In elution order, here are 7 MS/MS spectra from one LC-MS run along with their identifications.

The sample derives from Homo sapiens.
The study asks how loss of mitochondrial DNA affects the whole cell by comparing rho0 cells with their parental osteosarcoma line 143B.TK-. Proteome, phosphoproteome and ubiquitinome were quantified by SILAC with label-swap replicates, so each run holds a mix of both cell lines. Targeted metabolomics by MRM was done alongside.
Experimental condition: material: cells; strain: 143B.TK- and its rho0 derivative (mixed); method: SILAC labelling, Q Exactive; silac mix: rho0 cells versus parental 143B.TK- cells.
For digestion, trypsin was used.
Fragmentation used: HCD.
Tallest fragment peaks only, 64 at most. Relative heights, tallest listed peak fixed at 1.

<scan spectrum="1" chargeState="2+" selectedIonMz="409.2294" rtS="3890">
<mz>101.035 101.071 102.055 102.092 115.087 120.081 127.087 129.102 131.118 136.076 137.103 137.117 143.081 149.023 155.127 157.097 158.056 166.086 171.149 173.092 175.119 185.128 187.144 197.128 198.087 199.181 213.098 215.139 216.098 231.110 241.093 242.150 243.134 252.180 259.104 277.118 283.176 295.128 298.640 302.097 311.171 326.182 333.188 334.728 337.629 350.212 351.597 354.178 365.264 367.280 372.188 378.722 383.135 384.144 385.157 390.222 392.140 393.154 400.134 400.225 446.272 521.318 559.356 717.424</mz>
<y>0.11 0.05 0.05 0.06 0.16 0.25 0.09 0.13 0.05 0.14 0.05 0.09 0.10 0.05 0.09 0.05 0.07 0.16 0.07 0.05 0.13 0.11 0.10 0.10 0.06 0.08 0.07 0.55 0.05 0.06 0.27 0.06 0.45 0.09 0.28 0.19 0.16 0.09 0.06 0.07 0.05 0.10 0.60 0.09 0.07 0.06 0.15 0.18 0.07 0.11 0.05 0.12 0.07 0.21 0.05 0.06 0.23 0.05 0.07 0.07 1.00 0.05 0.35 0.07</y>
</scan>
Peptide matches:
1. [+43.0058]-GGTILGTR 99%
Mass error: -1.4 ppm
Fragment matches: 175.119: y1; 333.188: y3; 446.272: y4; 559.356: y5; 717.424: y7; 101.035: b1; 158.056: b2; 259.104: b3; 372.188: b4; 350.212: y7-18^2; 241.093: b3-18; 354.178: b4-18; 231.110: a3; 400.225: precursor-18^2

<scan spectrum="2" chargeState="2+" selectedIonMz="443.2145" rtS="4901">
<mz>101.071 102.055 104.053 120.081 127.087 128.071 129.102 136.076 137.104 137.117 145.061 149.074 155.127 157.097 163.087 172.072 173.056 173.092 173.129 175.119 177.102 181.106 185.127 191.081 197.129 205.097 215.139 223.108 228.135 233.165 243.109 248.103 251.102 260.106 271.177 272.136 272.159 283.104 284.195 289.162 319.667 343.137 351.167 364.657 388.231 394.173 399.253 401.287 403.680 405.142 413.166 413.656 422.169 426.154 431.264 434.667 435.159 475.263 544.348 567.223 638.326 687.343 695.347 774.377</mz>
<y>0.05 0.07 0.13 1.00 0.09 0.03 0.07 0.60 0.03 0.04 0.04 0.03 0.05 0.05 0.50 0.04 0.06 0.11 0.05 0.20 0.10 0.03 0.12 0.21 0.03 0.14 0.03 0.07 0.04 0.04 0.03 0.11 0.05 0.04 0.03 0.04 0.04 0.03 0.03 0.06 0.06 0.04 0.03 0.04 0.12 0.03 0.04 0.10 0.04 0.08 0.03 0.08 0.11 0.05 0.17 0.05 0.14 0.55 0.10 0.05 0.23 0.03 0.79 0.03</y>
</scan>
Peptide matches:
1. [+43.0058]-FGYSVNR 99%
Mass error: +0.4 ppm
Fragment matches: 175.119: y1; 289.162: y2; 388.231: y3; 475.263: y4; 638.326: y5; 319.667: y5^2; 695.347: y6; 191.081: b1; 248.103: b2; 272.136: y2-17; 163.087: a1; 223.108: int YS-28; 251.102: int YS; 120.081: F immonium; 136.076: Y immonium

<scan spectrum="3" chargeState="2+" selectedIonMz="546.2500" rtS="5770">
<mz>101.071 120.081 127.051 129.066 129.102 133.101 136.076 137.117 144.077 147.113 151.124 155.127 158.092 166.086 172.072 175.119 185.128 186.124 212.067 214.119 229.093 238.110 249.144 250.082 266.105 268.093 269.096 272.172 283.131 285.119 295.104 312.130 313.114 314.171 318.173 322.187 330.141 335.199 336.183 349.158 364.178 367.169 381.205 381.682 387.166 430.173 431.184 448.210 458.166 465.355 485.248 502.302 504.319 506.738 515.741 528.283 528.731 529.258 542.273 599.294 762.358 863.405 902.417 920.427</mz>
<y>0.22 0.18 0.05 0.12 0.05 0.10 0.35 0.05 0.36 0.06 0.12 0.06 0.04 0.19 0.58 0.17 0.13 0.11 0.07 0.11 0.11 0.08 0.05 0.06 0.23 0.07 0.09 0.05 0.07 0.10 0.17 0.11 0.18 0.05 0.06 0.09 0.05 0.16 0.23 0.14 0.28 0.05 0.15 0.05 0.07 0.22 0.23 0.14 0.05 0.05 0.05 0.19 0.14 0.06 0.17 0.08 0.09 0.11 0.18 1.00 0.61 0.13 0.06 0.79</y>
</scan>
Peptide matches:
1. [+43.0058]-QGTYGGYFR 99%
Mass error: +2.0 ppm
Fragment matches: 175.119: y1; 322.187: y2; 485.248: y3; 542.273: y4; 599.294: y5; 762.358: y6; 381.682: y6^2; 863.405: y7; 920.427: y8; 172.072: b1; 229.093: b2; 330.141: b3; 158.092: y1-17; 902.417: y8-18; 212.067: b2-17; 312.130: b3-18; 313.114: b3-17; 144.077: a1; 101.071: Q immonium; 120.081: F immonium; 136.076: Y immonium

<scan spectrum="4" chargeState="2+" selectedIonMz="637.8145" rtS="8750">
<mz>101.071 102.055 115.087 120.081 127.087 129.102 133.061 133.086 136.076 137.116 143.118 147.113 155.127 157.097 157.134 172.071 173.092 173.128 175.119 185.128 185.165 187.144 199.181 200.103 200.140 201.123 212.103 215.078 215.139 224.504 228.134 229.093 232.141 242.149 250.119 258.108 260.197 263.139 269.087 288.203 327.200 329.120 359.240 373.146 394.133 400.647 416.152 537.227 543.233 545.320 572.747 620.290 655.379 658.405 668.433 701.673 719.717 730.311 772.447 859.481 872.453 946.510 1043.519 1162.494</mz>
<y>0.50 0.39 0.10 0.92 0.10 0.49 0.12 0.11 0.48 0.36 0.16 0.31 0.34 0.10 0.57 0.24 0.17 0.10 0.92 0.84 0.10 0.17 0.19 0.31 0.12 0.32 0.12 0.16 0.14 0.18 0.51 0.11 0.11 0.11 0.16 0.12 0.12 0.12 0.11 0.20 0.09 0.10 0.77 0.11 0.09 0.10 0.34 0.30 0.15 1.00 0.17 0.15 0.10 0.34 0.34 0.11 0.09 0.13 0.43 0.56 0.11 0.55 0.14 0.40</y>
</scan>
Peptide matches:
1. [+43.0058]-GNNSSNIWALR 99%
Mass error: -1.5 ppm
Fragment matches: 175.119: y1; 288.203: y2; 359.240: y3; 545.320: y4; 658.405: y5; 772.447: y6; 859.481: y7; 946.510: y8; 215.078: b2; 329.120: b3; 416.152: b4; 730.311: b7; 1043.519: y9-17

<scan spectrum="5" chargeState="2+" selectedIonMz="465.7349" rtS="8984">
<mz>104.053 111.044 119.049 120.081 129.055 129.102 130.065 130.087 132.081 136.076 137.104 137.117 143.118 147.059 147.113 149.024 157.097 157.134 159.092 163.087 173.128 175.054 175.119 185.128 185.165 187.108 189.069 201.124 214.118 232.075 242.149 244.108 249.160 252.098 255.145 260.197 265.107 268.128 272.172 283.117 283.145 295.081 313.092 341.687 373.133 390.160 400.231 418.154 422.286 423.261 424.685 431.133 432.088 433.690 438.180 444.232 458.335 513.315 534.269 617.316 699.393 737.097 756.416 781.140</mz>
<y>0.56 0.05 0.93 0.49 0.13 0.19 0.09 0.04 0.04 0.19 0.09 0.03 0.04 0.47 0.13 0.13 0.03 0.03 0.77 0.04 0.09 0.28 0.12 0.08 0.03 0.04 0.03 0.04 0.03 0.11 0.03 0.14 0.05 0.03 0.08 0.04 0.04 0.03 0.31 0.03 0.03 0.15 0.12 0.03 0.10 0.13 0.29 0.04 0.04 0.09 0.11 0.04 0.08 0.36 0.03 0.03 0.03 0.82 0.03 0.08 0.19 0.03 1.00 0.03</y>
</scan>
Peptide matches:
1. [+43.0058]-MGWIQPR 99%
Mass error: +1.2 ppm
Fragment matches: 175.119: y1; 272.172: y2; 400.231: y3; 513.315: y4; 699.393: y5; 756.416: y6; 175.054: b1; 232.075: b2; 418.154: b3; 255.145: y2-17; 341.687: y5-17^2; 147.059: a1; 390.160: a3; 242.149: int IQ; 244.108: int GW; 104.053: M immonium; 159.092: W immonium

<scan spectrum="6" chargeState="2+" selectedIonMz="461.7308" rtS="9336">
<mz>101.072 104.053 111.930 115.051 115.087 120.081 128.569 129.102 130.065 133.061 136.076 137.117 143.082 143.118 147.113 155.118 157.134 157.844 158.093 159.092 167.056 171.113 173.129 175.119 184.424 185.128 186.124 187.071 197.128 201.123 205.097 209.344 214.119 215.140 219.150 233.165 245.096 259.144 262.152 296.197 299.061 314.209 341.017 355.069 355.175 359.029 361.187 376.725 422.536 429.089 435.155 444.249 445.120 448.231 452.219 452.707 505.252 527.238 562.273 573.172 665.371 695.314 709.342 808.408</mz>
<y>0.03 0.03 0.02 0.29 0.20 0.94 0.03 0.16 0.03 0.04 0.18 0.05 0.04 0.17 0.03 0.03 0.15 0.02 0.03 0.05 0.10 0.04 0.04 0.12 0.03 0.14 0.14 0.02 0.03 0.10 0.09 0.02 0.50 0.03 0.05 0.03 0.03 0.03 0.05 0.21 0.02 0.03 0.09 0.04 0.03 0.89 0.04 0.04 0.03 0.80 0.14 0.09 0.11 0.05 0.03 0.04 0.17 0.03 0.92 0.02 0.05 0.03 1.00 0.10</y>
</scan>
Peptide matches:
1. [+43.0058]-AVFGGWSR 99%
Mass error: +1.5 ppm
Fragment matches: 175.119: y1; 262.152: y2; 448.231: y3; 505.252: y4; 562.273: y5; 709.342: y6; 355.175: y6^2; 808.408: y7; 115.051: b1; 214.119: b2; 361.187: b3; 158.093: y1-17; 186.124: a2; 205.097: int FG; 120.081: F immonium; 159.092: W immonium

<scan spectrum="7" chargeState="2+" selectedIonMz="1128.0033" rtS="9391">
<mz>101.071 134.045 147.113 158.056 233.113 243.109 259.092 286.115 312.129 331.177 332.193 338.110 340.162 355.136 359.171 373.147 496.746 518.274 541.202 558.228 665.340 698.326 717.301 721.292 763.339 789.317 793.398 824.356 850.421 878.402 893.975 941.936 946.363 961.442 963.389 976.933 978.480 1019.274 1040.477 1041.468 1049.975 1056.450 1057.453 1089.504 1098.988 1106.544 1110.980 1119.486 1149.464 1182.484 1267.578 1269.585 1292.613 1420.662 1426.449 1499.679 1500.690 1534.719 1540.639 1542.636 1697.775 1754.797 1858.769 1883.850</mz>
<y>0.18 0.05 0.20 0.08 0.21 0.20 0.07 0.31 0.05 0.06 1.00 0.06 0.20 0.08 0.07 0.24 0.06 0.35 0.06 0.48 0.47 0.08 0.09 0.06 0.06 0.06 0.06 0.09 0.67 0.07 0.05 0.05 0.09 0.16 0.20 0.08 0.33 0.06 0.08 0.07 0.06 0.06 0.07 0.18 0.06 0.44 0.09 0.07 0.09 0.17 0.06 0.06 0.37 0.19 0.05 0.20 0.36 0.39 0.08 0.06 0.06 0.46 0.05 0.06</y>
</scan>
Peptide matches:
1. [+43.0058]-NQSQGYNQWQQGQFWGQK 99%
Mass error: -0.9 ppm
Fragment matches: 147.113: y1; 332.193: y3; 518.274: y4; 665.340: y5; 793.398: y6; 850.421: y7; 978.480: y8; 1106.544: y9; 1292.613: y10; 1420.662: y11; 1534.719: y12; 1697.775: y13; 1754.797: y14; 941.936: y15^2; 158.056: b1; 286.115: b2; 373.147: b3; 558.228: b5; 721.292: b6; 963.389: b8; 1149.464: b9; 961.442: y8-17; 1089.504: y9-17; 976.933: y16-17^2; 1040.477: y17-18^2; 355.136: b3-18; 541.202: b5-17; 946.363: b8-17; 1119.486: precursor-17^2; 243.109: int NQ; 101.071: Q immonium